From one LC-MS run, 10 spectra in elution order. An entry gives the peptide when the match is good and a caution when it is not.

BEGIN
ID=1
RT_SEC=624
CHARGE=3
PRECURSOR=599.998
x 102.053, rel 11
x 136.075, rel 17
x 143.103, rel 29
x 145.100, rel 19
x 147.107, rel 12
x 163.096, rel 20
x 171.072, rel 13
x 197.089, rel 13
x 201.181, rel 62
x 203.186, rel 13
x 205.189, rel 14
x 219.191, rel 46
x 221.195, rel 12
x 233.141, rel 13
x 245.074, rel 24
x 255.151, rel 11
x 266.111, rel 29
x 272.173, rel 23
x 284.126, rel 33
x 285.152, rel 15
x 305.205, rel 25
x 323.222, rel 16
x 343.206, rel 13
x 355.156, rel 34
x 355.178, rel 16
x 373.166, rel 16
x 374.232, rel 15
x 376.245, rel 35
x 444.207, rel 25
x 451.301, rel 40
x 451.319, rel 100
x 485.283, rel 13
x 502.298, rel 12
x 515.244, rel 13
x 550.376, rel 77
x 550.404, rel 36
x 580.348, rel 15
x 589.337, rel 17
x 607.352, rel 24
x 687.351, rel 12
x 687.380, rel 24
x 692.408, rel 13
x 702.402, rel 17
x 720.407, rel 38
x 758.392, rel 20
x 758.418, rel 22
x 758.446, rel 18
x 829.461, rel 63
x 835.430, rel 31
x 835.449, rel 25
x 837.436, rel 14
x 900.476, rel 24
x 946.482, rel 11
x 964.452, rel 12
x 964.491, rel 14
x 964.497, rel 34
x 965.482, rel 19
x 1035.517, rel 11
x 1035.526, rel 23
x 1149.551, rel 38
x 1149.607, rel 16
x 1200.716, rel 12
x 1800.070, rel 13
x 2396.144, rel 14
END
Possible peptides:
- (itraq8)-AGSSIDEANVVK(itraq8) - secure
Precursor neutral mass: 1796.972 Da
Fragment matches:
- y1, 451.319
- y2, 550.376
- b1, 376.245
- b5, 720.407
- b6, 835.449
- b7, 964.491
- b8, 1035.526
- b9, 1149.551
- b3-H2O, 502.298
- b5-H2O, 702.402
- b7-H2O, 946.482
- int. ANV, 285.152
- E immonium, 102.053

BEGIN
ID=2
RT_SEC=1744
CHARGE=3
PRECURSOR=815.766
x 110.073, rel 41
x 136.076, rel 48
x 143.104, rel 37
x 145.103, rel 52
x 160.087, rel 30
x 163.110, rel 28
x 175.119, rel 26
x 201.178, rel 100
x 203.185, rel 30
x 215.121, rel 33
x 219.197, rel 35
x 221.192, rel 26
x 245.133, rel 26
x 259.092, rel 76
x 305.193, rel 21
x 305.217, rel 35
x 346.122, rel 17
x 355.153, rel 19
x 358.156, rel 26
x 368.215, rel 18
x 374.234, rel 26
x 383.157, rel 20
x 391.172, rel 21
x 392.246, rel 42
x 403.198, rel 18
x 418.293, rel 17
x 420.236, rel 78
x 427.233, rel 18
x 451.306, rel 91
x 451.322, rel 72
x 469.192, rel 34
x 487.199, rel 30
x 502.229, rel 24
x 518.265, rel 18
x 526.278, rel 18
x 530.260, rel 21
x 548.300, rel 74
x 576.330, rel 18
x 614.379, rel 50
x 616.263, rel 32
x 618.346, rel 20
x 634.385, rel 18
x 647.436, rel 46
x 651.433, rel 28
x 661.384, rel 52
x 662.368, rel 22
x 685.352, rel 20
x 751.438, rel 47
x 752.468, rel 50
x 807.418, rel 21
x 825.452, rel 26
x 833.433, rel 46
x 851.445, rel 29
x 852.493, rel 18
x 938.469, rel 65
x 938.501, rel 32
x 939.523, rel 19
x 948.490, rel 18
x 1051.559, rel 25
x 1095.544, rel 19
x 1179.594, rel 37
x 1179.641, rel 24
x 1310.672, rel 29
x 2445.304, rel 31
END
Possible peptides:
- (itraq8)-DQLYNLQMLEAAHYK(itraq8) - secure
Precursor neutral mass: 2444.276 Da
Fragment matches:
- y1, 451.322
- y2, 614.379
- y3, 751.438
- b1, 420.236
- b2, 548.300
- b3, 661.384
- b5, 938.501
- b6, 1051.559
- b7, 1179.641
- b8, 1310.672
- b4-NH3, 807.418
- a1, 392.246
- p, 2445.304
- H immonium, 110.073
- Y immonium, 136.076

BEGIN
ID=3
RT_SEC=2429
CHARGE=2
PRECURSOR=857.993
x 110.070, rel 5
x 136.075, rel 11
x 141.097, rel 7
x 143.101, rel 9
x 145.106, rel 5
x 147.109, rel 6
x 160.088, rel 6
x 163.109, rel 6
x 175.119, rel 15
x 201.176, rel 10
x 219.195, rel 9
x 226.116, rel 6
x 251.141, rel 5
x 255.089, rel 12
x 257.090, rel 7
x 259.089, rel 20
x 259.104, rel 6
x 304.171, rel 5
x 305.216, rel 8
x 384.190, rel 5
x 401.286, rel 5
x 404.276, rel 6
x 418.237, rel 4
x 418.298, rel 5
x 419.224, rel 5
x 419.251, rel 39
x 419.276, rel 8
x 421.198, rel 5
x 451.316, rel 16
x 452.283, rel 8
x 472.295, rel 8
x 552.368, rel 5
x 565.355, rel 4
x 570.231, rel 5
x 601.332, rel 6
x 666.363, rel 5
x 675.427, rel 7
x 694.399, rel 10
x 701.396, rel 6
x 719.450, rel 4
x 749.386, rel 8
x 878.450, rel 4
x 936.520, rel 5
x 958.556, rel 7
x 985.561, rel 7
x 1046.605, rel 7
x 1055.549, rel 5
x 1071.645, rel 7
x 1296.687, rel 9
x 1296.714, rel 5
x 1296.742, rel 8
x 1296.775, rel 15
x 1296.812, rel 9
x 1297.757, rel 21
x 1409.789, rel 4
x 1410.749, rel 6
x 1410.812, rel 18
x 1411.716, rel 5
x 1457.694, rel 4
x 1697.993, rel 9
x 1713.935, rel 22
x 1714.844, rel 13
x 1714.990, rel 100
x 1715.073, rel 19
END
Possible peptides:
- (itraq8)-NPQLEVVTELIR - secure
Precursor neutral mass: 1713.971 Da
Fragment matches:
- y1, 175.119
- y3, 401.286
- y8, 958.556
- y9, 1071.645
- y11, 1296.742
- b1, 419.251
- b6, 985.561
- b9-H2O, 1296.714
- b10-H2O, 1409.789
- p, 1714.990

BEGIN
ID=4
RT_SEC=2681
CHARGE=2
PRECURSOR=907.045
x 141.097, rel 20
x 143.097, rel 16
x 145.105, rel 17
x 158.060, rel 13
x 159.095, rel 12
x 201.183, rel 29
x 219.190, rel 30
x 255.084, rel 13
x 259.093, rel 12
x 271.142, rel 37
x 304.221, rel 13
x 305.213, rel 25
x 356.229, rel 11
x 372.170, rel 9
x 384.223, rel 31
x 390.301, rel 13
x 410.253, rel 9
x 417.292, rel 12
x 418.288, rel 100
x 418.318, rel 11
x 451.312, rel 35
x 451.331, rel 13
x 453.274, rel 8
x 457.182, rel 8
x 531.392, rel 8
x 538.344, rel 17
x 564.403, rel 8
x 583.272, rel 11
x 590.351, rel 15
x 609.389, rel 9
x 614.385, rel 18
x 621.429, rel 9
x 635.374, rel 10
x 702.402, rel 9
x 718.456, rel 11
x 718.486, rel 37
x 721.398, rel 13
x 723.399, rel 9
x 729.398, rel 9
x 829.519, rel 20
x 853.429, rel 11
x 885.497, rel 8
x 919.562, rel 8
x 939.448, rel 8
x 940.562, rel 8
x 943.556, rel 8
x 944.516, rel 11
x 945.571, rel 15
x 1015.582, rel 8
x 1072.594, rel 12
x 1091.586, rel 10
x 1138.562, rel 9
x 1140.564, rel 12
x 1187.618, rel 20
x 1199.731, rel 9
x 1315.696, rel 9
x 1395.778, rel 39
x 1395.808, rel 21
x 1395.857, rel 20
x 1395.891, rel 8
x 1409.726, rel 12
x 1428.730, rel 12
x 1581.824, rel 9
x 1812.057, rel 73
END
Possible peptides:
- (itraq8)-LPLLEESLYK(itraq8) - probable
Precursor neutral mass: 1812.075 Da
Fragment matches:
- y1, 451.312
- y2, 614.385
- y5, 943.556
- y6, 1072.594
- y9, 1395.808
- b8, 1199.731
- a1, 390.301
- cleaved tag, 305.213

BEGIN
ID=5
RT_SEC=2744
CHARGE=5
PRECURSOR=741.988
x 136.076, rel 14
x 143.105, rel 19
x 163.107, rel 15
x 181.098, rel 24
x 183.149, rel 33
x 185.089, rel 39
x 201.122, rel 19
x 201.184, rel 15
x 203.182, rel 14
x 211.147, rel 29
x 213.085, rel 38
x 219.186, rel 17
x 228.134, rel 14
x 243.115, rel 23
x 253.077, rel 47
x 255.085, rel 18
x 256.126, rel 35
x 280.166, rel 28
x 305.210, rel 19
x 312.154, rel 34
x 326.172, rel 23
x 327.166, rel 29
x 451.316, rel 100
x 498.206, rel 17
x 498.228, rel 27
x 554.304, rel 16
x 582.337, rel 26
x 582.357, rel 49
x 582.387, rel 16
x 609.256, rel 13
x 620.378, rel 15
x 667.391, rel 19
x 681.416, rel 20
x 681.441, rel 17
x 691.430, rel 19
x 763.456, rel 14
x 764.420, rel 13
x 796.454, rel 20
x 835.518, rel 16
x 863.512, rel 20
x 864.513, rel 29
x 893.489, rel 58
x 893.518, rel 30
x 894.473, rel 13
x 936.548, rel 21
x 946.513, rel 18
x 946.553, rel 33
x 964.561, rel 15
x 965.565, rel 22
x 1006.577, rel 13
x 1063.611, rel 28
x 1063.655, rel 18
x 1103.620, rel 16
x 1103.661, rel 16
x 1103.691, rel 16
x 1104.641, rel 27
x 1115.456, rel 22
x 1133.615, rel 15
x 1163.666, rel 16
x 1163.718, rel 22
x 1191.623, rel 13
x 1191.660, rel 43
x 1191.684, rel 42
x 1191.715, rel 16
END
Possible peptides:
- (ac)-AAAAARPLVTVQPLDGDMATDAQPTVPLPDVMK(itraq8) - probable
Precursor neutral mass: 3704.904 Da
Fragment matches:
- y1, 451.316
- y2, 582.357
- y3, 681.416
- y4, 796.454
- y5, 893.518
- y6, 1006.577
- y7, 1103.661
- b2, 185.089
- b3, 256.126
- b4, 327.166
- b6, 554.304
- b9, 863.512
- b10, 964.561
- b11, 1063.611
- b12, 1191.684
- b10-H2O, 946.553
- a3, 228.134
- a9, 835.518
- int. PDV, 312.154
- int. PLD, 326.172
- cleaved tag, 305.210

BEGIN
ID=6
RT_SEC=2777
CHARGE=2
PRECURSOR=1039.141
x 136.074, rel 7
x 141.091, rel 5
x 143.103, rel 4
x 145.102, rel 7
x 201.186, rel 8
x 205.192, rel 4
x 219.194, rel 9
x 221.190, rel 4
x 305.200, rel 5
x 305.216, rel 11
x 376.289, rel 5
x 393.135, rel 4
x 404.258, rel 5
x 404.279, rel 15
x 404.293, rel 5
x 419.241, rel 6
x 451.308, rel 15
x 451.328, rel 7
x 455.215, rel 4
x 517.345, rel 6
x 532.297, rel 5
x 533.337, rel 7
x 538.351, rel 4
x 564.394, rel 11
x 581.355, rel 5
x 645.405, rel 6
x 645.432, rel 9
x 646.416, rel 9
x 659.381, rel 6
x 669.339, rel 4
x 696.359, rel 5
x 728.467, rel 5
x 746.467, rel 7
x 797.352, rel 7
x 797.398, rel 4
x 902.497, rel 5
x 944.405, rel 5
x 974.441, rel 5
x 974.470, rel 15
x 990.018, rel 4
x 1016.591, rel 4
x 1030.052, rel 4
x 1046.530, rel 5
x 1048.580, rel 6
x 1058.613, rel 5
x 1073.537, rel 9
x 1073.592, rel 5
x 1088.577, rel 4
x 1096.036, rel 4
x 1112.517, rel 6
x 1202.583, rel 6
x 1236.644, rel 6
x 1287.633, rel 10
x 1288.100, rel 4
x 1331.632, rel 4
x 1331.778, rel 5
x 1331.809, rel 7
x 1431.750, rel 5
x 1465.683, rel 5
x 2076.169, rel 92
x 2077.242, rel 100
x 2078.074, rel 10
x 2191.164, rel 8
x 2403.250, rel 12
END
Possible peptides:
- (itraq8)-VLQTPTEIVEVLK(itraq8) - probable
Precursor neutral mass: 2076.267 Da
Fragment matches:
- y1, 451.308
- y2, 564.394
- y9, 1331.809
- b1, 404.279
- b3, 645.432
- b4, 746.467
- b7, 1073.592
- b4-H2O, 728.467
- a1, 376.289

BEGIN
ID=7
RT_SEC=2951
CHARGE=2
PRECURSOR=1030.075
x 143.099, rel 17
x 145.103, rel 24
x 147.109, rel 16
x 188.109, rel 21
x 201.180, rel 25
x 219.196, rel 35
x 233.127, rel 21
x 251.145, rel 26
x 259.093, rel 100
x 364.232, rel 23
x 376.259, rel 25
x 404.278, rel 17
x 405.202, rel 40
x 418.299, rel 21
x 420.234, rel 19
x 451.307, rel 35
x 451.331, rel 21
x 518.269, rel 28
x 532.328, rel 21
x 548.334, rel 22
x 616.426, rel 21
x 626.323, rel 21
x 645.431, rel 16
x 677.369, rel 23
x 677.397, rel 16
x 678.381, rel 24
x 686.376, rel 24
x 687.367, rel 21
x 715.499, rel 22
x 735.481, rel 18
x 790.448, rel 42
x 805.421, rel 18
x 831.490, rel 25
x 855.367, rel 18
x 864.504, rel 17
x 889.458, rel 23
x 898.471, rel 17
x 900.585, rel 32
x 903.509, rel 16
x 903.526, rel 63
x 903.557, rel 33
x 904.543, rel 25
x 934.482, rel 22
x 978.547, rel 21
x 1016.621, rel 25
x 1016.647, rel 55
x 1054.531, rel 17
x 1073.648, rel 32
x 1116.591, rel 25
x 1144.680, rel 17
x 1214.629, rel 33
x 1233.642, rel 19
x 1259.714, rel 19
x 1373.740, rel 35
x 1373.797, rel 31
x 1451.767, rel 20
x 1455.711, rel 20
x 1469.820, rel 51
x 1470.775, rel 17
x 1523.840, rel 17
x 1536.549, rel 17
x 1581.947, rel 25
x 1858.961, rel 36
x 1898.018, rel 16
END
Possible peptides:
- (itraq8)-LNWLLHFGEPPK(itraq8) - uncertain
Precursor neutral mass: 2058.135 Da
Fragment matches:
- y3, 645.431
- y6, 978.547
- b1, 418.299
- b4, 831.490
- b6-H2O²⁺, 532.328

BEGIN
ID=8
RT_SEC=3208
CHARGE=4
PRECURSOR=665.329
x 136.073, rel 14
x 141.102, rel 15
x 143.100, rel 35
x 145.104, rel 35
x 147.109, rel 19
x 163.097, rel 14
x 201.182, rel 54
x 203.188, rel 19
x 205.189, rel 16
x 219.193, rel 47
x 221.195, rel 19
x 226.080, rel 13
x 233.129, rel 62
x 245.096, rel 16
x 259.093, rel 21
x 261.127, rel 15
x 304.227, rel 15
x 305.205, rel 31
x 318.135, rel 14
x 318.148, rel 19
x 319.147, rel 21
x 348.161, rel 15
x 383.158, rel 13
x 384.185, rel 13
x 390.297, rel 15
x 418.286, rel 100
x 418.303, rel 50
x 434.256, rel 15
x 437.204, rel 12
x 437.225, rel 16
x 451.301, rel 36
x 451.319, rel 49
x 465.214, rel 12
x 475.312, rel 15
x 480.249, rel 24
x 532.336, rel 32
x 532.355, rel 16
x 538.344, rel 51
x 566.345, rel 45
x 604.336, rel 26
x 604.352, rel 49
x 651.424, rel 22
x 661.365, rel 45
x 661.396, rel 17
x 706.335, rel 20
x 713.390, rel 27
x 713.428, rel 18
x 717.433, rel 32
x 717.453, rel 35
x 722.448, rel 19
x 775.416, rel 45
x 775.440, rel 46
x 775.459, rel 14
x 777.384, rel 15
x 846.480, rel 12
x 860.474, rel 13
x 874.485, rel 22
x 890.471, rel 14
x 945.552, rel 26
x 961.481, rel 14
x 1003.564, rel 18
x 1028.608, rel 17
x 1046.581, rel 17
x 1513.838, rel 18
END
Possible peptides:
- (itraq8)-INENVEAPYGFMEFFDK(itraq8) - probable
Precursor neutral mass: 2657.287 Da
Fragment matches:
- y1, 451.319
- y2, 566.345
- y4, 860.474
- b1, 418.303
- b2, 532.336
- b3, 661.365
- b4, 775.416
- b5, 874.485
- a1, 390.297
- Y immonium, 136.073

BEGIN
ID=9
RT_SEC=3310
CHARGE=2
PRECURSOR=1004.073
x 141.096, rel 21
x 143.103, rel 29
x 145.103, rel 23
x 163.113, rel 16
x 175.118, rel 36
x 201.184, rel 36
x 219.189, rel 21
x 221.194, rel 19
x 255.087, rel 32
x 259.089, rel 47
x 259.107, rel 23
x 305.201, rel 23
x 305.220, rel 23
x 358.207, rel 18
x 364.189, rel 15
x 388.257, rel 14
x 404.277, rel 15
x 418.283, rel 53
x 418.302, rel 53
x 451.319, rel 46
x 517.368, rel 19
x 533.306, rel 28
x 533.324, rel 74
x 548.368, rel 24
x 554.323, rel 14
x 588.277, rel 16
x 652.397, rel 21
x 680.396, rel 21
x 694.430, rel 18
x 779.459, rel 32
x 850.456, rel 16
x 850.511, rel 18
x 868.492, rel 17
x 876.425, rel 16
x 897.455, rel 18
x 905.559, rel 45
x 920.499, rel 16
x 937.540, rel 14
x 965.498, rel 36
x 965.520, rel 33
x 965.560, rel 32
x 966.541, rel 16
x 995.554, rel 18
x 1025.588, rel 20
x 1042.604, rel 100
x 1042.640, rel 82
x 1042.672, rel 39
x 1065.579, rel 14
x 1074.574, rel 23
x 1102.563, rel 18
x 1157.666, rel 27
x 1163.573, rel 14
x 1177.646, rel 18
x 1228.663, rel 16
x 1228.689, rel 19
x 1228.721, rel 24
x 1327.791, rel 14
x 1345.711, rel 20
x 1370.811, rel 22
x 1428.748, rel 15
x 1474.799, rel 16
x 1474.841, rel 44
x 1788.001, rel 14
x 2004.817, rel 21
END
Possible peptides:
- (itraq8)-IDFVADHPFLFLIR - secure
Precursor neutral mass: 2006.131 Da
Fragment matches:
- y1, 175.118
- y7, 905.559
- y8, 1042.604
- y9, 1157.666
- y10, 1228.689
- y12, 1474.841
- b1, 418.302
- b2, 533.324
- b3, 680.396
- b4, 779.459
- b5, 850.511
- b6, 965.520
- b7, 1102.563
- y8-NH3, 1025.588
- a3, 652.397
- p-NH3²⁺, 995.554

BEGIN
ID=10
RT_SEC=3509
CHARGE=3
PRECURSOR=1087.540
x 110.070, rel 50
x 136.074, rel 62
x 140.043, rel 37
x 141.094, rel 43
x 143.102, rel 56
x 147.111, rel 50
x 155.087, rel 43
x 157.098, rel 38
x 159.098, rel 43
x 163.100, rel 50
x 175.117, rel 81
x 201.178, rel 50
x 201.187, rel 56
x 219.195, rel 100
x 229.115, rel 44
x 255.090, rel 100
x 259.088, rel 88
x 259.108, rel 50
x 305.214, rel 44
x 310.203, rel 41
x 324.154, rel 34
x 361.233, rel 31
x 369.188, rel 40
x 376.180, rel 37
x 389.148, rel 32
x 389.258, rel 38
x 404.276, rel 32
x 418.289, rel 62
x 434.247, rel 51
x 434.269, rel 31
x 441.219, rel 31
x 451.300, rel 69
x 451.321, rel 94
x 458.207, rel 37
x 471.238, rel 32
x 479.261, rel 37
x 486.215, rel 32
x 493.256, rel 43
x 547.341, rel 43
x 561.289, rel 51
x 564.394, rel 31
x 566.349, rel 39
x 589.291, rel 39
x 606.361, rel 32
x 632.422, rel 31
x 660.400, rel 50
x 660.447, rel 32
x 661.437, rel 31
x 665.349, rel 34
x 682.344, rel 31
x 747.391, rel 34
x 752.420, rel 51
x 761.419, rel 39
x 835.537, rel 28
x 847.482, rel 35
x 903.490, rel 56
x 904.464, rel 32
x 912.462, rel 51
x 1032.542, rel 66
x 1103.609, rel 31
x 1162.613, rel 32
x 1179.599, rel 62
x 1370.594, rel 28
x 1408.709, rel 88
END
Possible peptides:
- (itraq8)-EIINEEFGDGIMSAIDFYC(cam)SVDK(itraq8) - probable
Precursor neutral mass: 3259.598 Da
Fragment matches:
- y1, 451.321
- y2, 566.349
- y5, 912.462
- b1, 434.247
- b2, 547.341
- b6, 1032.542
- b7, 1179.599
- b10, 1408.709
- b7-NH3, 1162.613
- a3, 632.422
- int. INEE, 486.215
- Y immonium, 136.074
- cleaved tag, 305.214

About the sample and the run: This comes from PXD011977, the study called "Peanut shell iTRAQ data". The sample analysed here came from Arachis hypogaea. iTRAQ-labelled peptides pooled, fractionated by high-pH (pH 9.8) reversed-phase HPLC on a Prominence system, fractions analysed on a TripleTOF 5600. The sample: run type: fraction series; material: shell; extract: high-pH reversed-phase peptide fraction; itraq channels: mixed treatment conditions. Digestion: trypsin. Tandem mass spectra were obtained on TripleTOF 5600.